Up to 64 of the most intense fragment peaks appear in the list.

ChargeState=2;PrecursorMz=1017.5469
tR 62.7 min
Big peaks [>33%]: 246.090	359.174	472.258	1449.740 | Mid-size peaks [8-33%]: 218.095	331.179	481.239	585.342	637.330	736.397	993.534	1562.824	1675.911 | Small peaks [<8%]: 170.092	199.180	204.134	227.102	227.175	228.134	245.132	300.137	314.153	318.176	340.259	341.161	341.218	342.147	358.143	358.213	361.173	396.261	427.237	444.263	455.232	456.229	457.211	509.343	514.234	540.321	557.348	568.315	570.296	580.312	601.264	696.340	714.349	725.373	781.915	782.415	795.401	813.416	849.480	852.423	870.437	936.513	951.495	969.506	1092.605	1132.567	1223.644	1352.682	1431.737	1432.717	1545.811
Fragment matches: y2 (204.134), y3 (318.176), y4 (481.239), y5 (580.312), y6 (637.330), y7 (736.397), y8 (849.480), y9 (936.513), y10 (993.534), y11 (1092.605), y12 (1223.644), y13 (1352.682), y14 (1449.740), y14++ (725.373), y15 (1562.824), y15++ (781.915), y16 (1675.911), b2 (246.090), b3 (359.174), b4 (472.258), b5 (585.342), y14-H2O (1431.737), y14-NH3 (1432.717), b3-H2O (341.161), b3-NH3 (342.147), b4-NH3 (455.232), b5-NH3 (568.315), a2 (218.095), a3 (331.179), a4 (444.263), a5 (557.348), internal-II-CO (199.180), internal-PE (227.102), internal-II (227.175), internal-MI (245.132), internal-IIL (340.259), internal-PEM (358.143), internal-MII (358.213), internal-PEMV (457.211), internal-PEMVG (514.234), internal-PEMVGS (601.264), y15++ 13C (782.415)
Ranking:
#1 NMIILPEMVGSIVGVYNGK	0.99
Mods: none
Chemical formula: C91H152N22O26S2
Bonds covered: 16 of 18
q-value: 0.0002
Neutral mass: 2033.079 Da
Stretches of unproven order: N1-M2, G18-K19

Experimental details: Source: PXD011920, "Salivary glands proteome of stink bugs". Recorded for this sample: material: salivary glands (mature females); extract: soluble protein, trypsin digest. Proteins were subjected to digestion with trypsin. The instrument used was Q Exactive Plus.